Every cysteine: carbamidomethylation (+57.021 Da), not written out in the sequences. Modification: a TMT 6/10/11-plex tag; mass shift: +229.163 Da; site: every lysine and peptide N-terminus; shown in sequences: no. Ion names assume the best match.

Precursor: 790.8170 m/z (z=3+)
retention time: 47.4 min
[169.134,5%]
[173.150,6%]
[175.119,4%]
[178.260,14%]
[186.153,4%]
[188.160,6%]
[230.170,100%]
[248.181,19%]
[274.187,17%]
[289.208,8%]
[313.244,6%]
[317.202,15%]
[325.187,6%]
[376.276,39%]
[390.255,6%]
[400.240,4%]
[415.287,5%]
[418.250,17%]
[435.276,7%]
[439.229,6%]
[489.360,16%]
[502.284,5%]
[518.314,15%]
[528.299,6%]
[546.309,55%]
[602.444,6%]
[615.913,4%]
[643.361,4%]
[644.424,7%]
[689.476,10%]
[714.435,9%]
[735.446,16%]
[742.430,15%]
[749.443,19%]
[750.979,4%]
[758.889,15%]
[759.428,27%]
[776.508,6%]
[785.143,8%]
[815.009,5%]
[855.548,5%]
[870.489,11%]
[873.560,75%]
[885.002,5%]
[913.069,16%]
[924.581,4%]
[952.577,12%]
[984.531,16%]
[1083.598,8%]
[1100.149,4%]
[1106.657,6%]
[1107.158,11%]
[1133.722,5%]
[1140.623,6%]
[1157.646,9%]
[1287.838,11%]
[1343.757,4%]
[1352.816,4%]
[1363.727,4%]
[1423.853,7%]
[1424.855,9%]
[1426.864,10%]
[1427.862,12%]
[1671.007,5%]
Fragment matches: {"y1 +K": 376.276, "y2 +I": 489.360, "y3 +I": 602.444, "y4 +S": 689.476, "y5 +S": 776.508, "y6 +P": 873.560, "y7(2+) +K": 615.913, "y8 +G": 1287.838, "y8(2+)": 644.424, "y10(2+) +NV": 750.979, "y11(2+) +Q": 815.009, "y13(2+) +PV": 913.069, "b1 +S": 317.202, "b2 +T": 418.250, "b3 +Q": 546.309, "b4 +P": 643.361, "b5 +V": 742.430, "b6 +Q": 870.489, "b7 +N": 984.531, "b8 +V": 1083.598, "b9 +G": 1140.623, "b10(2+) +K": 749.443, "b13(2+) +PSS": 885.002, "y6-H2O": 855.548, "b2-H2O": 400.240, "b3-H2O": 528.299, "a1": 289.208, "a2": 390.255, "a3": 518.314, "a5": 714.435, "parent-NH3(3+)": 785.143, "internal QPV": 325.187, "internal GK": 415.287, "internal PVQN": 439.229, "tag ion": 230.170}
Candidate sequences:
1. STQPVQNVGKPSSIIK [0.99]
Mass error: +1.7 ppm
Bonds covered: 15 of 15
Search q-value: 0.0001
Protein match: E3 ubiquitin-protein ligase RBBP6 (Rbbp6, A0A9J7FVJ3)
Protein positions: 1335-1350
Order taken from the database: none

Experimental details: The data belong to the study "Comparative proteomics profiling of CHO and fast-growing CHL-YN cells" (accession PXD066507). Biological source: Cricetulus griseus. The digesting enzyme was trypsin. Instrument = Orbitrap Fusion Lumos; fragmentation = HCD.